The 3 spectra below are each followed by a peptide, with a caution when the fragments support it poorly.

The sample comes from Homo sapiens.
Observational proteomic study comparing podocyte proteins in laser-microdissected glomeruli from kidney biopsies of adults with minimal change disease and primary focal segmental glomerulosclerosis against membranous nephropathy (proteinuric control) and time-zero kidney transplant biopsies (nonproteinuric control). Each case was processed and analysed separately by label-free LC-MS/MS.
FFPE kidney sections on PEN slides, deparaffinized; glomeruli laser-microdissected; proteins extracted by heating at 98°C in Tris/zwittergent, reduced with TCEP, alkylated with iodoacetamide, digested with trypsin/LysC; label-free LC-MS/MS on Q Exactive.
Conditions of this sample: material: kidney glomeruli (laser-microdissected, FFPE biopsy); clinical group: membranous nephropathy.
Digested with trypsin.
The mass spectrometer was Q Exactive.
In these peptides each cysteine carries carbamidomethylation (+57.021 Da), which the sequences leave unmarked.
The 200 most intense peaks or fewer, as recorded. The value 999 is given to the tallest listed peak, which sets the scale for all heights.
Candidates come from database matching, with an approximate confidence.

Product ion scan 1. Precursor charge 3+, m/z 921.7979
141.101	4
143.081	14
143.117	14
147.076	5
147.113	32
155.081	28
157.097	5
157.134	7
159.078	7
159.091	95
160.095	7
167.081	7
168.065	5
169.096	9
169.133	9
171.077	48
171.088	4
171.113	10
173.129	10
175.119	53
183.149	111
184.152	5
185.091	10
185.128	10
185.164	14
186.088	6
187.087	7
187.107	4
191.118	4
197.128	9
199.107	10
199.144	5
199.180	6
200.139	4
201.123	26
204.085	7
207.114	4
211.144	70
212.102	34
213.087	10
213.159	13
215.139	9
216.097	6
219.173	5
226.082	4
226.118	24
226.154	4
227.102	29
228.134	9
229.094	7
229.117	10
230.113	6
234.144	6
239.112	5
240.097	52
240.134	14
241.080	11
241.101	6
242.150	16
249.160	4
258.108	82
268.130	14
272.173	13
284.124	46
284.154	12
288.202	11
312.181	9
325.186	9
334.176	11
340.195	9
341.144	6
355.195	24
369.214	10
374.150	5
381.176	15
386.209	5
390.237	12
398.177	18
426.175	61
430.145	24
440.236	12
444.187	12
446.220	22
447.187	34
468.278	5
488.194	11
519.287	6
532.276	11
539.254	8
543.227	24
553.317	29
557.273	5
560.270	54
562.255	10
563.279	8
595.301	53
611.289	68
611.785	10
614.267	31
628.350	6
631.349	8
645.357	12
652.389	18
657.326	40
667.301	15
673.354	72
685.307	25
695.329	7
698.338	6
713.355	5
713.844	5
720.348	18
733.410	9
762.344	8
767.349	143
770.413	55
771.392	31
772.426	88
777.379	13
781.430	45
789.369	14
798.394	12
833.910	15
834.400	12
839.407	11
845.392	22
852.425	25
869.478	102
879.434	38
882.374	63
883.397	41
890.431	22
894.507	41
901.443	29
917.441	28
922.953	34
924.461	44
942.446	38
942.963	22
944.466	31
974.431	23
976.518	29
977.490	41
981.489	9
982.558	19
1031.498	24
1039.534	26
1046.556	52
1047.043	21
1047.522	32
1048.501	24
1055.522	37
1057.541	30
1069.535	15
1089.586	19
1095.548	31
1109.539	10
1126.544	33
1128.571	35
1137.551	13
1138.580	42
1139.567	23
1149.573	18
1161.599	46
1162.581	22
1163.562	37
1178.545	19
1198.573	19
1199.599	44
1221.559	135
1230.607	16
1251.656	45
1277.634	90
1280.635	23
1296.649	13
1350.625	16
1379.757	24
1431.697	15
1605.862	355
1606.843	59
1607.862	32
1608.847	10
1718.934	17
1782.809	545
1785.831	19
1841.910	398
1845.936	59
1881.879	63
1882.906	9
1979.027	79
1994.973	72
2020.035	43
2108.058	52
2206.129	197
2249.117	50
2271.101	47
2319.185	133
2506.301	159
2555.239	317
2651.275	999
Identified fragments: y1 +R (175.119) | y2 +H (312.181) | y3 +Q (440.236) | y4 +I (553.317) | y5 +V (652.389) | y6 +E (781.430) | y7 +L (894.507) | y9 +ED (1138.580) | y10 +L (1251.656) | y11 +K (1379.757) | y13 +PE (1605.862) | y14 +I (1718.934) | y16 +MQ[+0.9840] (1979.027) | y17^2 +N (1047.043) | y20 +WLN (2506.301) | b2 +EQ (258.108) | b3 +W (444.187) | b4 +L (557.273) | b19^2 (1162.581) | y16-NH3^2 (981.489) | y18-NH3^2 (1095.548) | b2-H2O (240.097) | b2-NH3 (241.080) | b3-H2O (426.175) | b4-H2O (539.254) | b6-H2O (767.349) | a2 (230.113) | internal-PEK (355.195) | internal-IPEK (468.278) | imm W (159.091) | imm W isotope (160.095) | b2-H2O isotope (241.101)
Candidate: EQWLNNMQ[+0.9840]IPEKLEDLEVIQHR
Estimated probability: 0.60
Other contenders: EQWLN[+0.9840]NMQIPEKLEDLEVIQHR - 0.15; EQWLNNMQIPEKLEDLEVIQHR via the M+1 peak - 0.10; EQWLNN[+0.9840]MQIPEKLEDLEVIQHR - 0.10
Neutral mass: 2762.372 Da

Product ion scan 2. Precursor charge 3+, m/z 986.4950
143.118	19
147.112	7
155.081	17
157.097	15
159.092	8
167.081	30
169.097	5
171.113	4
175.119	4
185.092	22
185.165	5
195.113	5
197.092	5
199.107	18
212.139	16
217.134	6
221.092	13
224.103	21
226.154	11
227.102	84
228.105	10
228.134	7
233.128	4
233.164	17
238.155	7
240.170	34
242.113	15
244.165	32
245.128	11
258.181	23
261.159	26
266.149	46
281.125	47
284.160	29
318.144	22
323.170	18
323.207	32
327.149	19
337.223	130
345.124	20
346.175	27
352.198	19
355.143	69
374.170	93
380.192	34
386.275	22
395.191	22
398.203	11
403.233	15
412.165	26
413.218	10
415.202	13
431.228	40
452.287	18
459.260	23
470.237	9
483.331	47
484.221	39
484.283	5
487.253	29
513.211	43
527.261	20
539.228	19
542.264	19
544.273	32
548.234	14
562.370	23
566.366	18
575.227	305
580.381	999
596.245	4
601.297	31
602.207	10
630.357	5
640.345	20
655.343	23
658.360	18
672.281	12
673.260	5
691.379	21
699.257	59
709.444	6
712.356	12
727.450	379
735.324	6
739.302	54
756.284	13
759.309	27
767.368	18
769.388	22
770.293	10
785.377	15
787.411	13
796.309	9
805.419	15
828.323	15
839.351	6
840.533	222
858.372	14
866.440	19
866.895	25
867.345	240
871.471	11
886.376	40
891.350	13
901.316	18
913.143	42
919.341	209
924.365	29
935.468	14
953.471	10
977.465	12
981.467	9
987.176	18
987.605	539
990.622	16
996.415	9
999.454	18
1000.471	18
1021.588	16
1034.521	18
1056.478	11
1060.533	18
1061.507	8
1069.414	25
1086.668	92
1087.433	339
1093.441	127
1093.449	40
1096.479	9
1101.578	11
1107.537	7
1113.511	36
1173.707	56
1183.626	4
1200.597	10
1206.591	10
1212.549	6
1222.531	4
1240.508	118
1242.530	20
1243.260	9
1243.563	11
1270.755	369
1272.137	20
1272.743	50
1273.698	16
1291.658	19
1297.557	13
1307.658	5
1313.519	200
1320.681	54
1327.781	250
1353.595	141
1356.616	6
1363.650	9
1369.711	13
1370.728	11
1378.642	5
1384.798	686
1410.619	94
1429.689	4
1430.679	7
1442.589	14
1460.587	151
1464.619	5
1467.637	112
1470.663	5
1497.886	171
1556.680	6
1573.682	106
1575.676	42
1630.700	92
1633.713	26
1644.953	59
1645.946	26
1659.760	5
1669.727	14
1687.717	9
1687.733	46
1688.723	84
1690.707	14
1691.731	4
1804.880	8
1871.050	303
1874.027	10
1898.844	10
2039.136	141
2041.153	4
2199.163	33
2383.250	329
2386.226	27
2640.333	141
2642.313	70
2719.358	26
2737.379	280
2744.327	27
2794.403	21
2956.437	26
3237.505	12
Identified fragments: y2 +PK[+14.0157] (258.181) | y3 +K (386.275) | y4 +P (483.331) | y5 +P (580.381) | y6 +F (727.450) | y7 +L (840.533) | y9 +VF (1086.668) | y10 +S (1173.707) | y11 +P (1270.755) | y12 +G (1327.781) | y13 +G (1384.798) | y14 +L (1497.886) | y15 +F (1644.953) | y17 +PE (1871.050) | y19 +PA (2039.136) | y20 +C (2199.163) | y22 +PS (2383.250) | y23^2 +C (1272.137) | y24 +P (2640.333) | y24^2 (1320.681) | y25 +P (2737.379) | y26 +G (2794.403) | b2 +YG (221.092) | b3 +P (318.144) | b4 +P (415.202) | b5 +C (575.227) | b6 +P (672.281) | b7 +S (759.309) | b8 +C (919.341) | b10 +PA (1087.433) | b12 +PE (1313.519) | b13 +F (1460.587) | b14 +L (1573.682) | b15 +G (1630.700) | b16 +G (1687.733) | y1-H2O (143.118) | y2-H2O (240.170) | y22-NH3^2 (1183.626) | y25-H2O (2719.358) | b10-H2O (1069.414) | b13-H2O (1442.589) | b16-H2O (1669.727) | a8 (891.350) | internal-GP (155.081) | internal-PS-CO (157.097) | internal-PS-H2O (167.081) | internal-PA (169.097) | internal-LG (171.113) | internal-PS (185.092) | internal-PP (195.113) | internal-PE-CO (199.107) | internal-FP-CO (217.134) | internal-GPS-H2O (224.103) | internal-PK (226.154) | internal-PE (227.102) | internal-LGG (228.134) | internal-FL-CO (233.164) | internal-GPS (242.113) | internal-FP (245.128) | internal-FL (261.159) | internal-PAP (266.149) | internal-PSV (284.160) | internal-PPK (323.207) | internal-CPS (345.124) | internal-PPC (355.143) | internal-PEF (374.170) | internal-PAPE (395.191) | internal-GPPC (412.165) | internal-PSVF (431.228) | internal-PEFL (487.253) | internal-PSCPA (513.211) | internal-PPCPS (539.228) | internal-PAPEF (542.264) | internal-PEFLG (544.273) | internal-PEFLGG (601.297) | internal-PCPSC (602.207) | internal-PAPEFL (655.343) | internal-PSVFLF (691.379) | internal-PPCPSC (699.257) | internal-PE isotope (228.105) | y15 isotope (1645.946) | b16 isotope (1688.723)
Candidate: YGPPCPSCPAPEFLGGPSVFLFPPKPK[+14.0157]
Estimated probability: 0.80
Other contenders: YGPPCPSCPAPEFLGGPSVFLFPPK[+14.0157]PK - 0.05
Neutral mass: 2956.463 Da

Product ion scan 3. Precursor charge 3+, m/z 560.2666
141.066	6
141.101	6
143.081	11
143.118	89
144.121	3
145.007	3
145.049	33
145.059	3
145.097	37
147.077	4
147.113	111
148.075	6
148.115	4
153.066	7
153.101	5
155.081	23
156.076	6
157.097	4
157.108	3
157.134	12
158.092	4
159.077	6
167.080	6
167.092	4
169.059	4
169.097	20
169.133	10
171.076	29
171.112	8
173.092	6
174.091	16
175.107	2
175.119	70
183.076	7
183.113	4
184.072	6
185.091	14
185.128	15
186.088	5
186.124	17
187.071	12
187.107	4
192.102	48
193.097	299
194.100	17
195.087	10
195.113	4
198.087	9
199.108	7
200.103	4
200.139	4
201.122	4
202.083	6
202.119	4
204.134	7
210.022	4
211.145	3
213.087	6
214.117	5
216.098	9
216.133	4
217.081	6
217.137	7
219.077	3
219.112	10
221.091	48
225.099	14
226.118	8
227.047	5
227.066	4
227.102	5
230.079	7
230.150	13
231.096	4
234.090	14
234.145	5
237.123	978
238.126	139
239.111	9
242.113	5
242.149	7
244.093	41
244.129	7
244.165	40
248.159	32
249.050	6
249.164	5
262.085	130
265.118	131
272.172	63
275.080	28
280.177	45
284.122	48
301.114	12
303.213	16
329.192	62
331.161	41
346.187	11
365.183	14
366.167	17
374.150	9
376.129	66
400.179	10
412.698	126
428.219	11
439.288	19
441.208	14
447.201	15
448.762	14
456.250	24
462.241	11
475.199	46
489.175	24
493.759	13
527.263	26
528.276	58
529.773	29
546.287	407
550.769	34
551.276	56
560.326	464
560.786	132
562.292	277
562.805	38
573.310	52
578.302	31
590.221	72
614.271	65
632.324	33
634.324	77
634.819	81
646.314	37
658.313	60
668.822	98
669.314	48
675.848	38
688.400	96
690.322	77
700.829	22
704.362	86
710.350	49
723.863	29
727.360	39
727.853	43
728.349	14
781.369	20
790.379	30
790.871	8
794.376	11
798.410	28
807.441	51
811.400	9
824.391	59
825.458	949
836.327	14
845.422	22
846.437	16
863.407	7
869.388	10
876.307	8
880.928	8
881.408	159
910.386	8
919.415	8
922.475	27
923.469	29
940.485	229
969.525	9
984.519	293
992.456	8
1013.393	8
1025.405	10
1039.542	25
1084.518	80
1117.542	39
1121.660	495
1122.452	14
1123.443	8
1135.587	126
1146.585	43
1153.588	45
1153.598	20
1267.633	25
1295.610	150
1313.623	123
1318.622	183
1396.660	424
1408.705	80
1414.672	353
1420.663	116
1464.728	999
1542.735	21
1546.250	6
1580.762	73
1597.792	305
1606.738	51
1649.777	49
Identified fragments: y1 +K (147.113) | y2 +T (248.159) | y5 +PSN (546.287) | y6 +K[+14.0157] (688.400) | y7 +H (825.458) | y8 +D (940.485) | y9 +V (1039.542) | y10 +N (1153.598) | y11 +C (1313.623) | y12 +T (1414.672) | b2 +TY (265.118) | b3 +T (366.167) | y2-H2O (230.150) | y3-NH3^2 (173.092) | y5-H2O (528.276) | y7-H2O (807.441) | y8-H2O (922.475) | y10-H2O (1135.587) | y11-H2O (1295.610) | y12-H2O (1396.660) | b7-H2O (836.327) | a2 (237.123) | internal-PS-CO (157.097) | internal-PS-H2O (167.080) | internal-SN-H2O (184.072) | internal-PS (185.091) | internal-NV-CO (186.124) | internal-NT-H2O (198.087) | internal-SN (202.083) | internal-NV (214.117) | internal-NT (216.098) | internal-TC-CO (234.090) | internal-TC (262.085) | internal-CN (275.080) | internal-HK[+14.0157] (280.177) | internal-CNV (374.150) | internal-TCN (376.129) | internal-PSNT (400.179) | internal-TCNV (475.199) | internal-CNVD (489.175) | y1 isotope (148.115) | a2 isotope (238.126) | y2 isotope (249.164)
Candidate: TYTCNVDHK[+14.0157]PSNTK
Estimated probability: 0.90
Mods: methylation on K9 | Elemental formula: C70H111N21O25S | Share of listed intensity explained: 41% | Backbone bonds with an ion: 10 of 13 | Neutral mass: 1677.778 Da